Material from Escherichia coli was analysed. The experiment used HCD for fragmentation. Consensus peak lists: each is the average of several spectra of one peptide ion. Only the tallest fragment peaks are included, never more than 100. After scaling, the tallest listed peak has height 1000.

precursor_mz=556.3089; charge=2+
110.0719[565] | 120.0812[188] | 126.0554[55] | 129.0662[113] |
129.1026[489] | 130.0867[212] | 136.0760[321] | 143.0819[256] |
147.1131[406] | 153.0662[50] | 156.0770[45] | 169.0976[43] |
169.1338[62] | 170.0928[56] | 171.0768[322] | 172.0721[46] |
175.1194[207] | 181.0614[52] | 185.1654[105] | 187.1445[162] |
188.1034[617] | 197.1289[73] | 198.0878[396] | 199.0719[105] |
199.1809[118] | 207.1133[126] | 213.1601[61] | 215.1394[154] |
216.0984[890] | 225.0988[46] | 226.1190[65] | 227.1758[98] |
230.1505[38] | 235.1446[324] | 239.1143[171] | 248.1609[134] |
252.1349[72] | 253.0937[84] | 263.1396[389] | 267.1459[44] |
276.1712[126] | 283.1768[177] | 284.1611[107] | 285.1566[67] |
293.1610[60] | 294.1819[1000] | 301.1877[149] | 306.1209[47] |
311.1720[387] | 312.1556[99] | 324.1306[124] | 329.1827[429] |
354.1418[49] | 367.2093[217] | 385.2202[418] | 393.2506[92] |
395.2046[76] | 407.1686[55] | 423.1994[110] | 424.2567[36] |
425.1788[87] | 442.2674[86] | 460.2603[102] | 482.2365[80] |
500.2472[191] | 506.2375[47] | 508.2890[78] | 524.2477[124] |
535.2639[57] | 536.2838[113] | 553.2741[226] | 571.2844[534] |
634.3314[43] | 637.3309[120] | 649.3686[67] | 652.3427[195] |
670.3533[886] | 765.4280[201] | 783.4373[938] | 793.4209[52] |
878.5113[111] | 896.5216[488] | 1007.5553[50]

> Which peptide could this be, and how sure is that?
NTLLVADHTK
How sure: 0.99

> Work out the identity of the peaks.
783.4373 y7+ | 216.0984 b2+ | 670.3533 y6+ | 188.1034 a2+ | 110.0719 imm. H | 571.2844 y5+ | 129.1026 y1-H2O+ | 896.5216 y8+ | 329.1827 b3+ | 385.2202 y3+ | 147.1131 y1+ | 198.0878 b2-H2O+ | 311.1720 b3-H2O+ | 553.2741 y5-H2O+ | 367.2093 y3-H2O+ | 130.0867 y1-NH3+ | 765.4280 y7-H2O+ | 652.3427 y6-H2O+ | 500.2472 y4+ | 239.1143 int(HT) | 187.1445 int(TL-CO) | 215.1394 int(TL) | 301.1877 a3+ | 248.1609 y2+ | 324.1306 int(ADH) | 199.1809 int(LL-CO) | 878.5113 y8-H2O+ | 423.1994 int(VADH) | 185.1654 int(LV-CO) | 199.0719 b2-NH3+ | 312.1556 b3-NH3+ | 227.1758 int(LL) | 425.1788 int(ADHT) | 442.2674 b4+ | 253.0937 int(DH) | 482.2365 y4-H2O+ | 197.1289 int(TL-H2O) | 213.1601 int(LV) | 354.1418 int(DHT) | 225.0988 int(DH-CO) | 230.1505 y2-H2O+ | 424.2567 b4-H2O+

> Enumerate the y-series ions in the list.
y1, y2, y3, y4, y5, y6, y7 and y8.

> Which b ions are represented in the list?
b2, b3 and b4.

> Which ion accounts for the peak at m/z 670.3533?
m/z 670.3533 corresponds to y6+, i.e. the last 6 residues (VADHTK), charge 1+.